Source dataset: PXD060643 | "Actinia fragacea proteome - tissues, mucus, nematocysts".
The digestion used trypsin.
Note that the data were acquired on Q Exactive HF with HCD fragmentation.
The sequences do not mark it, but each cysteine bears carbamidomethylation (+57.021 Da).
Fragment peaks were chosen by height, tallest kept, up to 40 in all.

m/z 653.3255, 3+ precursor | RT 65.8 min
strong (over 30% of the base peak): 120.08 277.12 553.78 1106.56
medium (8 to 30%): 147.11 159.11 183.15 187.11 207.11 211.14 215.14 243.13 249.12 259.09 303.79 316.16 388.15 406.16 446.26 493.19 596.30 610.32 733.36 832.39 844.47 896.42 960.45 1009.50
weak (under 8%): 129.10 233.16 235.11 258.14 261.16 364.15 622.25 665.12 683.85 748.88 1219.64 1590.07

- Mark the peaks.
  147.11 [y1+] | 596.30 [y5+] | 733.36 [y6+] | 896.42 [y7+] | 1009.50 [y8+] | 1106.56 [y9+] | 553.78 [y9++] | 1219.64 [y10+] | 610.32 [y10++] | 683.85 [y11++] | 187.11 [b2+] | 129.10 [y1-H2O+] | 258.14 [y2-NH3+] | 316.16 [b3-H2O+] | 159.11 [a2+] | 183.15 [internal LP-CO] | 207.11 [internal SF-CO] | 211.14 [internal LP] | 233.16 [internal FL-CO] | 235.11 [internal SF] | 249.12 [internal FE-CO] | 259.09 [internal EE] | 261.16 [internal FL] | 277.12 [internal FE] | 364.15 [internal SFE] | 388.15 [internal FEE-H2O] | 406.16 [internal FEE] | 493.19 [internal SFEE] | 120.08 [imm F]

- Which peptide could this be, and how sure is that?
  VSFEEFLPIYHSAYQK [99%]

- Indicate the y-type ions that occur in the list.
  y1, y5, y6, y7, y8, y9, y10 and y11.